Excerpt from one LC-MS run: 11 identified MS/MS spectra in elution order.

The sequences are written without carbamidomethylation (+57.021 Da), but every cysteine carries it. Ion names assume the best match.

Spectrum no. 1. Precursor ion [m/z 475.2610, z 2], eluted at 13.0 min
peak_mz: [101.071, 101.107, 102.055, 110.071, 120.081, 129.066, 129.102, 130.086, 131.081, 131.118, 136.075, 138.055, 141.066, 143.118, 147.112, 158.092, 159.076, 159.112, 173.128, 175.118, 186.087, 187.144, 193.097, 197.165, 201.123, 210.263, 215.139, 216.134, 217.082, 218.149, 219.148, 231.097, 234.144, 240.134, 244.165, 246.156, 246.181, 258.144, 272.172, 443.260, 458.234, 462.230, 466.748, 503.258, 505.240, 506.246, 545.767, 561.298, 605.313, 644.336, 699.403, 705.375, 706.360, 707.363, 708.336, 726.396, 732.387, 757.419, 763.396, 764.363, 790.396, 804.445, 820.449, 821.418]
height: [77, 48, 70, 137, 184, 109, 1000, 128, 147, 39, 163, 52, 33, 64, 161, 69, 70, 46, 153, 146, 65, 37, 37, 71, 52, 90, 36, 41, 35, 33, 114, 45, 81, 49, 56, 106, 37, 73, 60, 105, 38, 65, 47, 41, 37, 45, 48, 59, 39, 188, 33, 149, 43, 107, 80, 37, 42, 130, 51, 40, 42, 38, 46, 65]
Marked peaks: 101.107 -> a(1); 102.055 -> imm E; 158.092 -> y(1)-NH3; 175.118 -> y(1); 246.156 -> y(2); 443.260 -> p-CH4SO++; 462.230 -> y(4); 466.748 -> p-NH3++; 561.298 -> y(5); 644.336 -> y(6)-CH4SO; 708.336 -> y(6); 757.419 -> y(7)-CH4SO; 821.418 -> y(7)
Proposed peptides:
1) KLM(ox)VSEAR (prob. 90%)
Protein match: Glycine-rich RNA-binding protein-like isoform X1 (LOC116299049, A0A6P8I4P7)

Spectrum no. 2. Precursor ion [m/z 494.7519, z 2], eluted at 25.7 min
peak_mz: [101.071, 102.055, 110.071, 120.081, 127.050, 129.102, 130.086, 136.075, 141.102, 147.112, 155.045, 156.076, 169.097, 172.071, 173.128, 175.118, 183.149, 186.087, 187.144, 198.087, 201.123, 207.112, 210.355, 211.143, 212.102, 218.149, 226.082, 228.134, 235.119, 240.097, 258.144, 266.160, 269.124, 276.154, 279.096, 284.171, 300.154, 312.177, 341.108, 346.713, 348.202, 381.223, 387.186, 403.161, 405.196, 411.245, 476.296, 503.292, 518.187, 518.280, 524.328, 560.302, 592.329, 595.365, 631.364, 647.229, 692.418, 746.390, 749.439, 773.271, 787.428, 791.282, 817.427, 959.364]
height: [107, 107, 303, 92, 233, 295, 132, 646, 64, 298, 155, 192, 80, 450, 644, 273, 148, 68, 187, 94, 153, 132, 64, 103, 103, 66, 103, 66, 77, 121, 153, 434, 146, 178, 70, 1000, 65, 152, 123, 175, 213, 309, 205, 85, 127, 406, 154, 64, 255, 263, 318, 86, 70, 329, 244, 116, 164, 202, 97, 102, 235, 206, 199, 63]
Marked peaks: 102.055 -> imm E; 129.102 -> y(1)-H2O; 130.086 -> y(1)-NH3; 147.112 -> y(1); 155.045 -> b(2)-NH3; 172.071 -> b(2); 226.082 -> b(3)-NH3; 258.144 -> y(2)-H2O; 276.154 -> y(2); 300.154 -> internal-ADL; 341.108 -> b(4)-NH3; 387.186 -> y(3)-H2O; 405.196 -> y(3); 518.280 -> y(4); 631.364 -> y(5); 746.390 -> y(6); 817.427 -> y(7)
Proposed peptides:
1) GNADLLEEK (prob. 99%)
Protein match: Protein-L-isoaspartate(D-aspartate) O-methyltransferase (LOC116289658, A0A6P8HIQ0)

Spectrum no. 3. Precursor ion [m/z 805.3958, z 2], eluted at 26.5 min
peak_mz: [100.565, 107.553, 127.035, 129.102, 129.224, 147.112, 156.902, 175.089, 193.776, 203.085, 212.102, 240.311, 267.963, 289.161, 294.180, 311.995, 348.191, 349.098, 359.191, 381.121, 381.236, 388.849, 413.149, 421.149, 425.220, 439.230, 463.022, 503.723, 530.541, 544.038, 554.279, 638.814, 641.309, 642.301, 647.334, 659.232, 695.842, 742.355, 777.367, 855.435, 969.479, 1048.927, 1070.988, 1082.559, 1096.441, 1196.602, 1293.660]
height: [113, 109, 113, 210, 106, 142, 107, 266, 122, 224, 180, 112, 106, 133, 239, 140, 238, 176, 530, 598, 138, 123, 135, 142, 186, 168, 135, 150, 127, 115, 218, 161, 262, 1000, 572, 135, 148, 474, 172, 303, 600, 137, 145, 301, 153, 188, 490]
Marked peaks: 175.089 -> a(2); 203.085 -> b(2); 212.102 -> internal-NP; 289.161 -> y(2); 439.230 -> internal-NPNL; 554.279 -> y(4); 638.814 -> y(11)-NH3++; 641.309 -> b(6); 647.334 -> y(11)++; 695.842 -> y(12)-NH3++; 742.355 -> y(6); 855.435 -> y(7); 969.479 -> b(9); 1082.559 -> y(9); 1196.602 -> y(10); 1293.660 -> y(11)
Proposed peptides:
1) AMNPNLNITSHQNR (prob. 99%)
Protein match: E1 ubiquitin-activating enzyme (LOC116294644, A0A6P8HP33)

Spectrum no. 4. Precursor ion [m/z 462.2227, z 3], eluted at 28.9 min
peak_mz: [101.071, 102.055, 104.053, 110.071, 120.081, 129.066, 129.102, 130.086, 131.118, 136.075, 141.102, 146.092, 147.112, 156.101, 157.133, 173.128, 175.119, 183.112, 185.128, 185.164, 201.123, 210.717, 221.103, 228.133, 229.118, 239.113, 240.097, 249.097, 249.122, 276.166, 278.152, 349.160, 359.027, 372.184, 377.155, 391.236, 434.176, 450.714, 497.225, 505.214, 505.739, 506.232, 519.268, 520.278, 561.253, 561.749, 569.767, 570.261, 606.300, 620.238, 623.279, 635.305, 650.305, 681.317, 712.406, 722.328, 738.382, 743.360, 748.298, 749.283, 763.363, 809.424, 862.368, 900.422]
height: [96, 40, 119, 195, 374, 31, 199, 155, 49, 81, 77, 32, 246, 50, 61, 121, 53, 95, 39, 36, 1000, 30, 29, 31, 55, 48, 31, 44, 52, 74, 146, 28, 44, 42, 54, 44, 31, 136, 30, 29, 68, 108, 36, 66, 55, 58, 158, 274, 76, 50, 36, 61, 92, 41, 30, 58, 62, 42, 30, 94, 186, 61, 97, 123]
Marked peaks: 101.071 -> imm Q; 102.055 -> imm E; 104.053 -> imm M; 110.071 -> imm H; 129.066 -> internal-GA; 129.102 -> y(1)-H2O; 130.086 -> y(1)-NH3; 147.112 -> y(1); 201.123 -> a(2); 229.118 -> b(2); 278.152 -> y(2); 391.236 -> y(3); 450.714 -> y(8)++; 505.739 -> y(9)-H2O++; 506.232 -> y(9)-NH3++; 520.278 -> y(4); 569.767 -> y(10)-H2O++; 570.261 -> y(10)-NH3++; 635.305 -> y(5); 763.363 -> y(7); 900.422 -> y(8)
Proposed peptides:
1) DLQQHGADELMK (prob. 99%)
Protein match: Arp2/3 complex 34 kDa subunit (LOC116308718, A0A6P8J5R1)

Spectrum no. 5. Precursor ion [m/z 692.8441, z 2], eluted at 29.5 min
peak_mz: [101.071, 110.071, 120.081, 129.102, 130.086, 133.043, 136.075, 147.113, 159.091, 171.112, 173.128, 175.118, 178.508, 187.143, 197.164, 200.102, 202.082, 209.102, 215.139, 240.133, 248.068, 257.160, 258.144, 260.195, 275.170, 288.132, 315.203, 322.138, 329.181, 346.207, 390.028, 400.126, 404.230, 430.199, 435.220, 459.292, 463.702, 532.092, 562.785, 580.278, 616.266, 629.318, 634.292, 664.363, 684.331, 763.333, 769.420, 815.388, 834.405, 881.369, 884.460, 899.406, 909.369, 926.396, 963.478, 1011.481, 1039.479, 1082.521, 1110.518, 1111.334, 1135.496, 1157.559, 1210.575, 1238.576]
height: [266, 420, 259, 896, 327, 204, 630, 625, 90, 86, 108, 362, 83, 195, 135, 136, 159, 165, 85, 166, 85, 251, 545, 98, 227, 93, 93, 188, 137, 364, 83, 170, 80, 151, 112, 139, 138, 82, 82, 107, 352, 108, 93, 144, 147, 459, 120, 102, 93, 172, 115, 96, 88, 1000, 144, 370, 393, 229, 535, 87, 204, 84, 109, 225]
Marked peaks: 101.071 -> imm Q; 120.081 -> imm F; 129.102 -> y(1)-H2O; 130.086 -> y(1)-NH3; 136.075 -> imm Y; 147.113 -> y(1); 200.102 -> internal-AQ; 257.160 -> y(2)-H2O; 258.144 -> y(2)-NH3; 275.170 -> y(2); 329.181 -> y(3)-NH3; 346.207 -> y(3); 430.199 -> b(4); 459.292 -> y(4); 463.702 -> b(8)++; 616.266 -> b(6); 684.331 -> p-NH3++; 763.333 -> b(7); 769.420 -> y(6); 909.369 -> b(8)-NH3; 926.396 -> b(8); 1011.481 -> a(9); 1039.479 -> b(9); 1082.521 -> a(10); 1110.518 -> b(10); 1210.575 -> a(11); 1238.576 -> b(11)
Proposed peptides:
1) SRADADFYIAQK (prob. 99%)
Protein match: Erlin-1-like (LOC116289434, A0A6P8HAS1)

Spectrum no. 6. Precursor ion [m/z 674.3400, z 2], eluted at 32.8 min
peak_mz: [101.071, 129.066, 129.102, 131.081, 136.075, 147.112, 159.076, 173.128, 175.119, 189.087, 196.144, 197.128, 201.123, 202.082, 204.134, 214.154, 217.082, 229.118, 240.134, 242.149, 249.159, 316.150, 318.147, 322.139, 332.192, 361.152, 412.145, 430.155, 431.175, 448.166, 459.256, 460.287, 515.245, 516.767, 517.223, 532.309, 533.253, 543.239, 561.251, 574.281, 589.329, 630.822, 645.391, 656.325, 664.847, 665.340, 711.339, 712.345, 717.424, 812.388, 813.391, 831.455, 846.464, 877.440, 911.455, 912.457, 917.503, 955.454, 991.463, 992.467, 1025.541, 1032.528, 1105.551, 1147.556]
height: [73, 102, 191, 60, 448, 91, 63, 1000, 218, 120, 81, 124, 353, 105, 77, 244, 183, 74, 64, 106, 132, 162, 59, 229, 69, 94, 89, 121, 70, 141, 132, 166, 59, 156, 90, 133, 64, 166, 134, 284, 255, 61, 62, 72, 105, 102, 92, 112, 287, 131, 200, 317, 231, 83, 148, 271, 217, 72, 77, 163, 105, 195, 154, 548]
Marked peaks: 101.071 -> imm Q; 129.102 -> y(1)-H2O; 147.112 -> y(1); 189.087 -> a(2); 204.134 -> y(2); 217.082 -> b(2); 332.192 -> y(3); 517.223 -> b(5); 532.309 -> y(5); 630.822 -> y(12)++; 645.391 -> y(6); 665.340 -> p-H2O++; 831.455 -> y(8)
Proposed peptides:
1) SESNVGEISLQGK (prob. 90%)
Protein match: Autophagy-related protein 16-1-like (LOC116291717, A0A6P8HQ68)

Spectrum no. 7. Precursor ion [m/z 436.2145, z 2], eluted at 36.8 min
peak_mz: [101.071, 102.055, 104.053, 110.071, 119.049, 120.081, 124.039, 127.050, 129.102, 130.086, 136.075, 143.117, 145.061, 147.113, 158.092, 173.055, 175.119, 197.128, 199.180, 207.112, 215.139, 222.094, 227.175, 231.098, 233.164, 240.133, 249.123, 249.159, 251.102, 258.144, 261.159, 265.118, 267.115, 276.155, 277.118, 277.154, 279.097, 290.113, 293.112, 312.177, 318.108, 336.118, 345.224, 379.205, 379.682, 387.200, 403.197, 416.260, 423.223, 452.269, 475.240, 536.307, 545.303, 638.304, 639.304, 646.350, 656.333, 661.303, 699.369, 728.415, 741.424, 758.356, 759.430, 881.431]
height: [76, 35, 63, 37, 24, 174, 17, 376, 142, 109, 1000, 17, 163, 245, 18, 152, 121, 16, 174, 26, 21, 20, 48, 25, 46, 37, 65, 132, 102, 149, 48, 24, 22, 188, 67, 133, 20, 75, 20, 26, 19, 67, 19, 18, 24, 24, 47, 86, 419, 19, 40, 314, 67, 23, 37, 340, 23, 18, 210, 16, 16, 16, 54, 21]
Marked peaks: 102.055 -> imm E; 120.081 -> imm F; 129.102 -> y(1)-H2O; 130.086 -> y(1)-NH3; 136.075 -> imm Y; 145.061 -> a(2); 147.113 -> y(1); 173.055 -> b(2); 233.164 -> internal-LF-CO; 249.123 -> internal-FE-CO; 249.159 -> internal-YL-CO; 251.102 -> internal-DY-CO; 258.144 -> y(2)-H2O; 261.159 -> internal-LF; 276.155 -> y(2); 277.118 -> internal-FE; 277.154 -> internal-YL; 279.097 -> internal-DY; 318.108 -> b(3)-H2O; 336.118 -> b(3); 423.223 -> y(3); 536.307 -> y(4); 699.369 -> y(5)
Proposed peptides:
1) GDYLFEK (prob. 99%)
Protein match: Band 4.1-like protein 1 isoform X1 (LOC116298809, A0A6P8IC53)

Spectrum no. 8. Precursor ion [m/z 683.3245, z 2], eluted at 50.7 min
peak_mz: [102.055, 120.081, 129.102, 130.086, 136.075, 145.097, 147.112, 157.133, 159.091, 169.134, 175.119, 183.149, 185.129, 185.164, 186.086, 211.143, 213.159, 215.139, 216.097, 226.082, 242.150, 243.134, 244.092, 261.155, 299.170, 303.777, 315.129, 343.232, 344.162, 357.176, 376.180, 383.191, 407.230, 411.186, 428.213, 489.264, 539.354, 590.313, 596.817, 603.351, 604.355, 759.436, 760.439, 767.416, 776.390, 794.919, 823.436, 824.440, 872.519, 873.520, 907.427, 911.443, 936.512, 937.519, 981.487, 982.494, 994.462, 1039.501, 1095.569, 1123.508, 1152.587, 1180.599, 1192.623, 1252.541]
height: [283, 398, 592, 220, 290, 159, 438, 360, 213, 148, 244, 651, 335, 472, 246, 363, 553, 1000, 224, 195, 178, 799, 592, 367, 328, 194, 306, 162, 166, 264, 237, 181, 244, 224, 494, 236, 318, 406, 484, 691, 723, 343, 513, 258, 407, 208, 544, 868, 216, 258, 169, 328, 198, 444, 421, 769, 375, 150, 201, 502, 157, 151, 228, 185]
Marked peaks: 102.055 -> imm E; 129.102 -> y(1)-H2O; 130.086 -> y(1)-NH3; 147.112 -> y(1); 159.091 -> imm W; 215.139 -> a(2); 243.134 -> b(2); 261.155 -> y(2); 376.180 -> y(3); 489.264 -> y(4); 590.313 -> y(5); 776.390 -> y(6); 907.427 -> y(7); 994.462 -> y(8); 1123.508 -> y(9); 1252.541 -> y(10)
Proposed peptides:
1) IEESMWTLDNK (prob. 99%)
Protein match: Nuclear migration protein nudC (LOC116291333, A0A6P8HF53)

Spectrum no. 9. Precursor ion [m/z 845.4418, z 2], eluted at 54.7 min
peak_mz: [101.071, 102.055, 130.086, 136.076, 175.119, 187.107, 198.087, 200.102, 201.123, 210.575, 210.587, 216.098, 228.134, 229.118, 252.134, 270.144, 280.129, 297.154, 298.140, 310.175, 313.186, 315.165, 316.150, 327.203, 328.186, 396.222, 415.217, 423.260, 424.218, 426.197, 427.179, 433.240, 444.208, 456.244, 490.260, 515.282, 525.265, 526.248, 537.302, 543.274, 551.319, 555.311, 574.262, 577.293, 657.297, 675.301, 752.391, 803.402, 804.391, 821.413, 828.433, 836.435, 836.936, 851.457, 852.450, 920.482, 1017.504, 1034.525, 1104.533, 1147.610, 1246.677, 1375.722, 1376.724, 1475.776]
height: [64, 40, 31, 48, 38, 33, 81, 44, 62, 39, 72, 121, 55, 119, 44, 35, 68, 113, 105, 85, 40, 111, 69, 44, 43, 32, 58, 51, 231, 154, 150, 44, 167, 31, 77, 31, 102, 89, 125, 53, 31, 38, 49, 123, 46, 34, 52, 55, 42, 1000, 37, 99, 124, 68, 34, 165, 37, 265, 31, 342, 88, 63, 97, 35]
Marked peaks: 101.071 -> a(1); 102.055 -> imm E; 130.086 -> y(1)-NH3; 187.107 -> internal-SV; 198.087 -> b(2)-H2O; 201.123 -> internal-VE-CO; 216.098 -> b(2); 228.134 -> internal-IN; 229.118 -> internal-VE; 297.154 -> b(3)-H2O; 298.140 -> b(3)-NH3; 310.175 -> internal-VEV-H2O; 315.165 -> b(3); 316.150 -> internal-SVE; 327.203 -> internal-VIN; 328.186 -> internal-VEV; 415.217 -> internal-SVEV; 426.197 -> b(4)-H2O; 427.179 -> b(4)-NH3; 433.240 -> y(4); 444.208 -> b(4); 456.244 -> internal-EVIN; 490.260 -> y(5); 515.282 -> a(5); 525.265 -> b(5)-H2O; 526.248 -> b(5)-NH3; 543.274 -> b(5); 574.262 -> internal-PFSGGQ; 577.293 -> y(6); 752.391 -> b(7)-H2O; 803.402 -> y(8)-H2O; 804.391 -> y(8)-NH3; 821.413 -> y(8); 836.435 -> p-H2O++; 836.936 -> p-NH3++; 851.457 -> b(8)-H2O; 852.450 -> b(8)-NH3; 920.482 -> y(9); 1017.504 -> y(10)-NH3; 1034.525 -> y(10); 1147.610 -> y(11); 1246.677 -> y(12); 1375.722 -> y(13); 1376.724 -> y(13) isotope
Proposed peptides:
1) QSVEVINVPFSGGQTK (prob. 99%)
Protein match: Arginase (LOC116306360, A0A6P8IYM1)

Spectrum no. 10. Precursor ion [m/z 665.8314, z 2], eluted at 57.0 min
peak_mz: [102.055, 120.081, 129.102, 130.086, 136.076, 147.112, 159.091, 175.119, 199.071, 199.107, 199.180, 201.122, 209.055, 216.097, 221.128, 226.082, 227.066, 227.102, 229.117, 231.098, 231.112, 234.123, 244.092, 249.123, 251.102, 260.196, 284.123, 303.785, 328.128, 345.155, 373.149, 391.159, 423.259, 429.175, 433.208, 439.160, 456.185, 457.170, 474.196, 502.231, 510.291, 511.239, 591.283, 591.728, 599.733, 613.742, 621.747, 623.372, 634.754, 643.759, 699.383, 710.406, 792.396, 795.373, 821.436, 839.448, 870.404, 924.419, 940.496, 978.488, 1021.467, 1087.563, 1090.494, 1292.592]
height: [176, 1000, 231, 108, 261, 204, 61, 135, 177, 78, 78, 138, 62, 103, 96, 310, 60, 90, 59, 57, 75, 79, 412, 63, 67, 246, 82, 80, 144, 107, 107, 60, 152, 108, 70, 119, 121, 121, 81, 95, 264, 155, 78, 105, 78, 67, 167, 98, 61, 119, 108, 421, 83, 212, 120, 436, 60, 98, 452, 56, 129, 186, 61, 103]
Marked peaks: 102.055 -> a(1); 120.081 -> imm F; 129.102 -> y(1)-H2O; 130.086 -> y(1)-NH3; 136.076 -> imm Y; 147.112 -> y(1); 201.122 -> internal-SL; 216.097 -> a(2); 221.128 -> internal-FT-CO; 226.082 -> b(2)-H2O; 227.066 -> b(2)-NH3; 231.098 -> internal-TE; 231.112 -> internal-FT-H2O; 244.092 -> b(2); 249.123 -> internal-FT; 251.102 -> internal-SY; 260.196 -> y(2); 373.149 -> b(3)-H2O; 391.159 -> b(3); 423.259 -> y(3); 474.196 -> b(4)-H2O; 510.291 -> y(4); 623.372 -> y(5); 710.406 -> y(6); 821.436 -> y(7)-H2O; 839.448 -> y(7); 940.496 -> y(8); 1087.563 -> y(9)
Proposed peptides:
1) ENFTESLSYLK (prob. 99%)
Protein match: Carnitine O-acetyltransferase-like (LOC116290208, A0A6P8HKE6)

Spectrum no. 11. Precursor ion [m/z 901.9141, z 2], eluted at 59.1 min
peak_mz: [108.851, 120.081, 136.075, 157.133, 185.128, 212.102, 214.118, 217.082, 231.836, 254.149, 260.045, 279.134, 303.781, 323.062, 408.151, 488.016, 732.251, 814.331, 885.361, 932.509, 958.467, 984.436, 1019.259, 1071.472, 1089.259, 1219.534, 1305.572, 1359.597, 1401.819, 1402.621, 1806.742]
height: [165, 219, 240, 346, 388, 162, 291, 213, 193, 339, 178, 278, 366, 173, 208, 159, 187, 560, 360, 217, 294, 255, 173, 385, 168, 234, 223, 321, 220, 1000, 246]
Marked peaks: 120.081 -> imm F; 136.075 -> imm Y; 157.133 -> a(2); 185.128 -> b(2); 217.082 -> internal-SE; 254.149 -> b(3)-H2O; 814.331 -> y(6); 885.361 -> y(7); 984.436 -> y(8); 1071.472 -> y(9); 1305.572 -> y(11); 1402.621 -> y(12)
Proposed peptides:
1) AISEPSFSVAYANMCR (prob. 90%)
Protein match: Eukaryotic translation initiation factor 4 gamma 2 (LOC116289948, A0A6P8HAW6)

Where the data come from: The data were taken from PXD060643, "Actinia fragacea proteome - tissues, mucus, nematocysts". Species: Actinia fragacea. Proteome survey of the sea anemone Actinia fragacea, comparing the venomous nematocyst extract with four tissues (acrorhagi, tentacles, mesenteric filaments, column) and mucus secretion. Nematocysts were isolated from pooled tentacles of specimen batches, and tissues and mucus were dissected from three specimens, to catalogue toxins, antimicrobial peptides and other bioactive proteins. Recorded for this sample: material: nematocysts; extract: SDT buffer protein extract, trypsin digest. Digested with trypsin. Analysis was carried out on Q Exactive HF.